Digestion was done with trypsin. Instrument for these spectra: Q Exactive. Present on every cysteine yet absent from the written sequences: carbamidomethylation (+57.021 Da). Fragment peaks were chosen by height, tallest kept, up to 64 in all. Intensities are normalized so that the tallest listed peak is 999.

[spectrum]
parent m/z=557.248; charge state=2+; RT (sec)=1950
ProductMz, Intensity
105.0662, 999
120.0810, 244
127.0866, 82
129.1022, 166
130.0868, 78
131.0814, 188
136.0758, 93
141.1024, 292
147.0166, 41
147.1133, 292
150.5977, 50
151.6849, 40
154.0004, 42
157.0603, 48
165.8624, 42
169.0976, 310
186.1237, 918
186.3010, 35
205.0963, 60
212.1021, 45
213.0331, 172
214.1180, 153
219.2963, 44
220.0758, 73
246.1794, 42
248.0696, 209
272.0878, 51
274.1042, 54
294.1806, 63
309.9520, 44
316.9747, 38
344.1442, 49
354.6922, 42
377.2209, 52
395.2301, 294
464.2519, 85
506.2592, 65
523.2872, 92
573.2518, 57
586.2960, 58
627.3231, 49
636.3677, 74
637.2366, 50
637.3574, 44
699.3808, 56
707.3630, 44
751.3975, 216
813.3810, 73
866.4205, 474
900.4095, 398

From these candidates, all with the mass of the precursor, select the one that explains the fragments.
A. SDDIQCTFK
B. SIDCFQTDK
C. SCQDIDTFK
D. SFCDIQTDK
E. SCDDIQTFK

Candidate E, SCDDIQTFK.

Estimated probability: 0.99
Fragment matches:
120.0810 imm F
129.1022 y1-H2O
130.0868 y1-NH3
147.1133 y1
220.0758 a2
248.0696 b2
294.1806 y2
344.1442 DDI internal
377.2209 y3-H2O
395.2301 y3
506.2592 y4-NH3
523.2872 y4
636.3677 y5
751.3975 y6
866.4205 y7